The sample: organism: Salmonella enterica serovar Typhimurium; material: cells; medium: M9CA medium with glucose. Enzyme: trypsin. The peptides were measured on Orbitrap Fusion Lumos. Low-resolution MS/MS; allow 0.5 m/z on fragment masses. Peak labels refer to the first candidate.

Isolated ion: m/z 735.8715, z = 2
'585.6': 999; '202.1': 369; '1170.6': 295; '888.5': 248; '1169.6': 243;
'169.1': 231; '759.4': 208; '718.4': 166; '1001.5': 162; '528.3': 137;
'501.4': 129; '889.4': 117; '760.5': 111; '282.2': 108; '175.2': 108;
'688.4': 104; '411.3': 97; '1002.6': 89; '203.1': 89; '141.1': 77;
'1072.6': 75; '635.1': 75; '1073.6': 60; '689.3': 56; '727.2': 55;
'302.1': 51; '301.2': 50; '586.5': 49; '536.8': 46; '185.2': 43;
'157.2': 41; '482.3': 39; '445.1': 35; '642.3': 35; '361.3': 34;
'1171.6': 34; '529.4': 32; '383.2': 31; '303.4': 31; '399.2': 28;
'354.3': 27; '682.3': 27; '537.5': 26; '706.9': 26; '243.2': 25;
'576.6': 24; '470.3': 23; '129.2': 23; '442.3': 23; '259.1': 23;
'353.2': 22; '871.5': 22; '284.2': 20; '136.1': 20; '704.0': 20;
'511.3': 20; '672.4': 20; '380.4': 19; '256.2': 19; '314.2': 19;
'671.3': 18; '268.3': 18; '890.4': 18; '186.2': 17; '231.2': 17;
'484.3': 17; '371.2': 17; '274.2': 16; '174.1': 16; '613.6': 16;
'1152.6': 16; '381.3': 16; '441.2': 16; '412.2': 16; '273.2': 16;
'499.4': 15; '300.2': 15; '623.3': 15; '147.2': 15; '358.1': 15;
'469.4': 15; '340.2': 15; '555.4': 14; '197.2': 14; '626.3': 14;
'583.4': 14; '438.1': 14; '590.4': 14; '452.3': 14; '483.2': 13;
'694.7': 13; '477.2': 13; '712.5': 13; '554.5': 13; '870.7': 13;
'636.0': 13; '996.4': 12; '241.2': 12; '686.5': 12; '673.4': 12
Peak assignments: y1-H2O = 157.2, y1 = 175.2, b2-H2O = 185.2, b3-H2O = 284.2, b3 = 302.1, b4 = 399.2, a5 = 442.3, b5 = 470.3, y8++ = 501.4, y4 = 528.3, y4 iso1 = 529.4, y9++ = 536.8, y10++ = 585.6, y11++ = 635.1, y5 = 688.4, y5 iso1 = 689.3, y6 = 759.4, y6 iso1 = 760.5, y7-NH3 = 871.5, y7 = 888.5, y7 iso1 = 889.4, y8 = 1001.5, y8 iso1 = 1002.6, y9 = 1072.6, y9 iso1 = 1073.6, y10 = 1169.6
Interpretation: SN[+0.9840]VPALEAC[+57.0215]PQKR (fairly high, 95%)
Modified residues: deamidation on N2 and carbamidomethylation on C9
Molecular formula: C61H103N19O21S
Precursor error: -0.8 ppm
Explained intensity: 54%
Cleavages seen: 9 of 12
Precursor neutral mass: 1469.728 Da